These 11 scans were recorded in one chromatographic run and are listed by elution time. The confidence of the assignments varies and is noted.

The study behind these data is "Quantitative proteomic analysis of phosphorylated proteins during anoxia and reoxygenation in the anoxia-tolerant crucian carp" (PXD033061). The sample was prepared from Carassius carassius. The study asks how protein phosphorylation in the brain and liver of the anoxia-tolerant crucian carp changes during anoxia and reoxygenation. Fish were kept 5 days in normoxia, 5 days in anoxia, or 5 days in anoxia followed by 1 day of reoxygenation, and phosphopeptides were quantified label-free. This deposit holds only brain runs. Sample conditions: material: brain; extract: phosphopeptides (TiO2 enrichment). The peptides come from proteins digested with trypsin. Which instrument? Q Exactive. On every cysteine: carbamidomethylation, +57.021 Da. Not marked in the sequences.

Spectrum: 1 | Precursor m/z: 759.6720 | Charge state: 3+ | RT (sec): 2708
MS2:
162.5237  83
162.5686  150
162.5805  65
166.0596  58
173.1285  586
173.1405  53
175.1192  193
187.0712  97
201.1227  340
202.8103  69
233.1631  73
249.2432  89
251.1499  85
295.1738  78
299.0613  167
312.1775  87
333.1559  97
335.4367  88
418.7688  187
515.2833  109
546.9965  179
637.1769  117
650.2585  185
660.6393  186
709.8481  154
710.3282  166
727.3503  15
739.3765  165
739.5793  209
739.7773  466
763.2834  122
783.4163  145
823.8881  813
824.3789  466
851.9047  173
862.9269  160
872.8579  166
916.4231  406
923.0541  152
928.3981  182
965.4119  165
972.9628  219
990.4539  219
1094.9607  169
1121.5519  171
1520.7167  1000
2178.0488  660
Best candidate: SLFGQGS(ph)PQSSHSNLASAEHR (leaning, 80%); SLFGQGSPQSS(ph)HSNLASAEHR (doubtful, 5%)
Assignments, taking the likeliest candidate:
y14 1520.7167
y16-98^2 823.8881
a2 173.1285
y18-98^2 916.4231
b2 201.1227
y1 175.1192
y17-17^2 928.3981
y10 1121.5519
y18^2 965.4119
y7 783.4163
internal FGQ 333.1559
y2 312.1775

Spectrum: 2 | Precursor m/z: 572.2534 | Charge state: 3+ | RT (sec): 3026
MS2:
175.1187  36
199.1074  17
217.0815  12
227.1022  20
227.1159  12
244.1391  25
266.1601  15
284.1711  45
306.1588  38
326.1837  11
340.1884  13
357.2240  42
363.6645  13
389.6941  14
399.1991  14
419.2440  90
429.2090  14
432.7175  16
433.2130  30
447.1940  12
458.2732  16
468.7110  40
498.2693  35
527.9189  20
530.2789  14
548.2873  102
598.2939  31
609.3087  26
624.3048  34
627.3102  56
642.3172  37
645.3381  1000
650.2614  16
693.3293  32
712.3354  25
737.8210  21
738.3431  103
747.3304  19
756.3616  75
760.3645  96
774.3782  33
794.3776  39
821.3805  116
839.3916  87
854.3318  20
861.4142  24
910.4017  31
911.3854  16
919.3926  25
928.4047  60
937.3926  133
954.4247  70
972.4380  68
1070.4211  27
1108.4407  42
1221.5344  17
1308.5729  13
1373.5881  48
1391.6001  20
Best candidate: SRLTS(ph)DNTDPEIMR (fairly confident, 95%)
Formula: C65H112N21O29PS; Mass error: -0.5 ppm; Matched intensity: 57%
Assignments:
y5 645.3381
y4 548.2873
y6 760.3645
y3 419.2440
b7-98 756.3616
b9-98 972.4380
b3 357.2240
y2 306.1588
b6-98 642.3172
y1 175.1187
b9 1070.4211
b2 244.1391
y7 861.4142
internal PE 227.1022
b7 854.3318
b12-18 1391.6001
internal PE-28 199.1074
b4 458.2732
b8-98^2 429.2090
y4-18 530.2789
internal PEI 340.1884
b2-17 227.1159
internal TD 217.0815

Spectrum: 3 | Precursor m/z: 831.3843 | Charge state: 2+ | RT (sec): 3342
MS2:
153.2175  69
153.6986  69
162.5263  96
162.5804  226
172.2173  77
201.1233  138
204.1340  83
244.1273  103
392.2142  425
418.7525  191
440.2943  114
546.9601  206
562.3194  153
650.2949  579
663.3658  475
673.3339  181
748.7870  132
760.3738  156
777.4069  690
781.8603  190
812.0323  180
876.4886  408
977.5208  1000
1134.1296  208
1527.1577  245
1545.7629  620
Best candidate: LSTS(ph)SETVNTGLSTGK (tentative, 45%); LST(ph)SSETVNTGLSTGK (doubtful, 30%); LSTSS(ph)ETVNTGLSTGK (doubtful, 25%)
Assignments, taking the likeliest candidate:
y10 977.5208
y8 777.4069
y7 663.3658
y4 392.2142
y6 562.3194
b2 201.1233
y2 204.1340

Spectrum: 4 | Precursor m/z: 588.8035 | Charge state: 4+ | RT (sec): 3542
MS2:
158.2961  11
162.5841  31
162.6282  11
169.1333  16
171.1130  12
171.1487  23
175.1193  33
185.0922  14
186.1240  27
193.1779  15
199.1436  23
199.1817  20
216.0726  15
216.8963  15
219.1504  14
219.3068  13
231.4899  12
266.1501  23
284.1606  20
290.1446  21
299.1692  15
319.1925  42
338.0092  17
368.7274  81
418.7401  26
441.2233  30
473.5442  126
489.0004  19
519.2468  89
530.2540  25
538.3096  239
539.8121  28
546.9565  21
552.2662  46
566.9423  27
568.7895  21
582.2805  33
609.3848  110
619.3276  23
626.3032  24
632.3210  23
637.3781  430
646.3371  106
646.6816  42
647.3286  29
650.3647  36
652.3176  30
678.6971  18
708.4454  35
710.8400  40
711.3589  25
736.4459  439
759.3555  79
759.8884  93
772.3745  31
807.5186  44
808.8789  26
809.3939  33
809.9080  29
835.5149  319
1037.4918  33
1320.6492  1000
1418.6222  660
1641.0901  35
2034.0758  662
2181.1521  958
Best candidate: RGPGLGVVVVPSVHQGS(ph)PMKDR (confident, 99%)
Formula: C98H167N32O31PS; Mass error: -3.6 ppm; Matched intensity: 62%
Assignments:
y12-98 1320.6492
y12 1418.6222
b8 736.4459
b7 637.3781
b9 835.5149
b6 538.3096
y12^3 473.5442
a7 609.3848
y5 646.3371
y14-98^2 759.8884
y9-98^2 519.2468
b8^2 368.7274
y13^2 759.3555
a9 807.5186
b7^2 319.1925
y1 175.1193
y9-98 1037.4918
y7-98 772.3745
y14^2 808.8789
internal VV-28 171.1487
internal VV 199.1436
internal VPS-18 266.1501
y10-98^2 568.7895
y2 290.1446
internal VPS 284.1606
internal PS 185.0922
internal GL 171.1130

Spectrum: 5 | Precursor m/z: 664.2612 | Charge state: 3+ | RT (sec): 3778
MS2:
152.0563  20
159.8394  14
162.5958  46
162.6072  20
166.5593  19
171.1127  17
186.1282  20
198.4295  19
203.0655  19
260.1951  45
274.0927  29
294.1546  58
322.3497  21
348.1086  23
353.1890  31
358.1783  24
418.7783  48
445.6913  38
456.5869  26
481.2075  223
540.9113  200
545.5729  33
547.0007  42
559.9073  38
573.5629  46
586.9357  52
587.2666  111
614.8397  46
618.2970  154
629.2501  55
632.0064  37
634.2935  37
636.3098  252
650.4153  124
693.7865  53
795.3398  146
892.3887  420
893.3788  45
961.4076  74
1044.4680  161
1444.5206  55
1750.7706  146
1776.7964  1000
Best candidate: VGHSVSS(ph)PTS(ph)PCEDMIK (tentative, 45%); VGHS(ph)VSSPTS(ph)PCEDMIK (doubtful, 20%); VGHSVS(ph)SPTS(ph)PCEDMIK (doubtful, 20%)
Assignments, taking the likeliest candidate:
y7 892.3887
b7-98 636.3098
y8-98^2 481.2075
y6 795.3398
y8-98 961.4076
b3 294.1546
y10^2 629.2501
y2 260.1951

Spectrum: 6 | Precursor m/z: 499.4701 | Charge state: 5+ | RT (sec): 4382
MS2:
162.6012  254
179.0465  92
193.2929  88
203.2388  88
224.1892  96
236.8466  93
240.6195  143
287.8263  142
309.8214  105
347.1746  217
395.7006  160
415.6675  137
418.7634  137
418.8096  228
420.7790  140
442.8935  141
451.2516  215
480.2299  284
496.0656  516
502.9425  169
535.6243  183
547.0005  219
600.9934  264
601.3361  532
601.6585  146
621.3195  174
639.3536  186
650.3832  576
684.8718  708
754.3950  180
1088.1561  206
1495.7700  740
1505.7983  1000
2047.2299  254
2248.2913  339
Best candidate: RHGEVNPVVHFFRSLGSSSRPK (fairly confident, 90%)
Formula: C110H173N37O30; Mass error: -0.3 ppm; Matched intensity: 38%
Assignments:
y13 1505.7983
y12^2 684.8718
prec-17^5 496.0656
b4 480.2299
y16^3 600.9934
b6^2 347.1746
y14^3 535.6243
b7^2 395.7006
b4^2 240.6195

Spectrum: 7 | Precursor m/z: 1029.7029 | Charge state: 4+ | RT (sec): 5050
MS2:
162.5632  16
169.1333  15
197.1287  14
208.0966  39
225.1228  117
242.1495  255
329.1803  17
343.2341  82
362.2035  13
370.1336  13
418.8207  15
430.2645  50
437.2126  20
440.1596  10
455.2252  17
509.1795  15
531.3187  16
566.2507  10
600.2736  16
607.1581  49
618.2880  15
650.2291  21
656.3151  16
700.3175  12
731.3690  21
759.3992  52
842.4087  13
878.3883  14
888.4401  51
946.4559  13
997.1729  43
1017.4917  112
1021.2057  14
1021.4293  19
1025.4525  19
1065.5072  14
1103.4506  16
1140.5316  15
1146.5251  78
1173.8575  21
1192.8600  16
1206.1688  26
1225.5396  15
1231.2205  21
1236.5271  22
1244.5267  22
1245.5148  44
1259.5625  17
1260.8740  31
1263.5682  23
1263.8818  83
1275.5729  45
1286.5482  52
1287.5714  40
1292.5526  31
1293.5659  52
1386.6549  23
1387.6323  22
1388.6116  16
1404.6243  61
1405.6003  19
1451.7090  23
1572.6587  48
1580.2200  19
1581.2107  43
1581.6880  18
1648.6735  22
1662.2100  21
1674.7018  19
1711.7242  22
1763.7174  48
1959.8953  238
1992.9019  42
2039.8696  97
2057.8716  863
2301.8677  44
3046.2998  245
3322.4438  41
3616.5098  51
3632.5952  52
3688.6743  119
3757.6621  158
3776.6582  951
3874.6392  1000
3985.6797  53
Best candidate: LQSGGGPVYISGQHFVS(ph)VKESDDEDEEEEENNTSPVK (tentative, 55%); LQSGGGPVYISGQHFVSVKES(ph)DDEDEEEEENNTSPVK (doubtful, 30%); LQSGGGPVYIS(ph)GQHFVSVKESDDEDEEEEENNTSPVK (doubtful, 15%)
Assignments, taking the likeliest candidate:
y35 3874.6392
y35-98 3776.6582
b2 242.1495
y27-98 3046.2998
b2-17 225.1228
y9 1017.4917
y3 343.2341
y10 1146.5251
y12 1404.6243
y36-17 3985.6797
y7 759.3992
y33-98 3632.5952
y31 3616.5098
y8 888.4401
y4 430.2645
y15 1763.7174
y27^2 1572.6587
y11 1275.5729
y22-98^2 1245.5148
y29-98 3322.4438
y31^3 1206.1688
y14 1648.6735
y30^3 1173.8575
prec-17^4 1025.4525
y28-98^2 1580.2200
b3 329.1803
y5 531.3187
y19-17^2 1103.4506
b23-18^2 1225.5396
internal PV-28 169.1333
internal PV 197.1287
b9-17 842.4087

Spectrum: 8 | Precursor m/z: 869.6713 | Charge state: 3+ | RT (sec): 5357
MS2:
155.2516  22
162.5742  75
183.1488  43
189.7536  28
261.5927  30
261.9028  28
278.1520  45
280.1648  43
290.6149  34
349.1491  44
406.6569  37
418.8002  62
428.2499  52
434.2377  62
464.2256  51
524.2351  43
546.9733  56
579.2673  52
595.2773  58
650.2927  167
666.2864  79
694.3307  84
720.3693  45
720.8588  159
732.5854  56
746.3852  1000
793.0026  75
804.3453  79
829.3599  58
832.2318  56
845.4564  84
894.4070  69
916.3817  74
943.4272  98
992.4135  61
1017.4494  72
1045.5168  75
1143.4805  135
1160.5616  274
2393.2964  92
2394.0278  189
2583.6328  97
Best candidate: KVAEQEEEQS(ph)QGS(ph)TSYSDWMK (leaning, 75%); KVAEQEEEQS(ph)QGST(ph)SYSDWMK (doubtful, 20%)
Assignments, taking the likeliest candidate:
y10-98 1143.4805
b8 943.4272
y5 666.2864
y7 916.3817
y8 1017.4494
y6 829.3599
y4 579.2673
b4 428.2499
y3 464.2256
y2 278.1520

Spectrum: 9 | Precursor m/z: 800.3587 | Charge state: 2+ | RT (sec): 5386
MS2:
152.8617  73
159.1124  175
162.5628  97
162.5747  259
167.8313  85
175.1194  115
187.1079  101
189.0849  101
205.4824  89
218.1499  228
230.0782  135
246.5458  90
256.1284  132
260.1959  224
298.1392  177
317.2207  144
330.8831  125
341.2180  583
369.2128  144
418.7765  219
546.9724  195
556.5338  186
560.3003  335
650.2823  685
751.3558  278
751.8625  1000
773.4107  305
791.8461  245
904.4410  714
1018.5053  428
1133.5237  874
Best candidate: SVS(ph)LDNMNVDQVAK (fairly confident, 85%); S(ph)VSLDNMNVDQVAK (doubtful, 10%)
Formula: C62H107N18O27PS; Mass error: +1.1 ppm; Matched intensity: 50%
Assignments, taking the likeliest candidate:
y10 1133.5237
y8 904.4410
y9 1018.5053
y5 560.3003
y7 773.4107
prec-98^2 751.3558
prec-17^2 791.8461
y2 218.1499
a2 159.1124
b4-98 369.2128
y3 317.2207
internal DN 230.0782
b3-98 256.1284
b2 187.1079

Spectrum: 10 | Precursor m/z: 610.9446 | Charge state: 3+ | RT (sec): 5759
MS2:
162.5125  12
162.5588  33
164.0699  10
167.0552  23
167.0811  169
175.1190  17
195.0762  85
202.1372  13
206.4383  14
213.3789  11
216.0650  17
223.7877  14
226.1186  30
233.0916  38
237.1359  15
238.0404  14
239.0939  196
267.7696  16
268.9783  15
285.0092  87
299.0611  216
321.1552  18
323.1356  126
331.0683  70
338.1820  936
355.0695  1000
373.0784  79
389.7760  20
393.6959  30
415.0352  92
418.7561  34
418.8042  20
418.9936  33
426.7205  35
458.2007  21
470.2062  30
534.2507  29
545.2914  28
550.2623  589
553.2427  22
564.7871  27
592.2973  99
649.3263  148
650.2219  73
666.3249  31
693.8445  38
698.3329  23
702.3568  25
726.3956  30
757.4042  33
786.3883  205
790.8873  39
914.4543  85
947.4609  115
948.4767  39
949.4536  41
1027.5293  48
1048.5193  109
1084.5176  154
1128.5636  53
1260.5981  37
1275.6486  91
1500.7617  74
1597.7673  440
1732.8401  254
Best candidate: YS(ph)PQFTLQHVPDYR (confident, 99%)
Formula: C81H116N21O26P; Mass error: -1.0 ppm; Matched intensity: 44%
Assignments:
y2 338.1820
y4 550.2623
y6 786.3883
b9-98 1084.5176
y5 649.3263
b8-98 947.4609
b10-98^2 592.2973
y10 1275.6486
y7 914.4543
y12 1500.7617
b2 331.0683
y8 1027.5293
b2-98 233.0916
y11-17^2 693.8445
internal PQ 226.1186
y6^2 393.6959
y9^2 564.7871
y11^2 702.3568
b12-98^2 698.3329
b4-98 458.2007
y2-17 321.1552
y1 175.1190
internal HV 237.1359

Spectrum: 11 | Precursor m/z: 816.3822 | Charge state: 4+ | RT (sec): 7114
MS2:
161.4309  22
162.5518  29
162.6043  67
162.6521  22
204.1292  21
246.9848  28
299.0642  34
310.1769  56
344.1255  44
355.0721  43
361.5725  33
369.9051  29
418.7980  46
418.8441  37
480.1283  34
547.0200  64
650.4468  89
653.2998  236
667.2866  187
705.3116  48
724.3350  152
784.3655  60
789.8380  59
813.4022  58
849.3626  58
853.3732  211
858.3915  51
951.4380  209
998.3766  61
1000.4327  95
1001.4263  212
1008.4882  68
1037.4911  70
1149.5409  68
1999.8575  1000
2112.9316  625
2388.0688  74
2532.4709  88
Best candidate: VTQREHSNEHVTES(ph)VADLLALEAPMDYK (tentative, 40%); VTQREHS(ph)NEHVTESVADLLALEAPMDYK (doubtful, 20%); VTQREHSNEHVT(ph)ESVADLLALEAPMDYK (doubtful, 15%); VT(ph)QREHSNEHVTESVADLLALEAPMDYK (doubtful, 10%)
Assignments, taking the likeliest candidate:
b17 1999.8575
b18 2112.9316
y5 653.2998
y7 853.3732
b17-98^2 951.4380
b17^3 667.2866
y6 724.3350
b17^2 1000.4327
y9 1037.4911
b14-17^2 849.3626
y2 310.1769
y15^2 858.3915
internal PMD 344.1255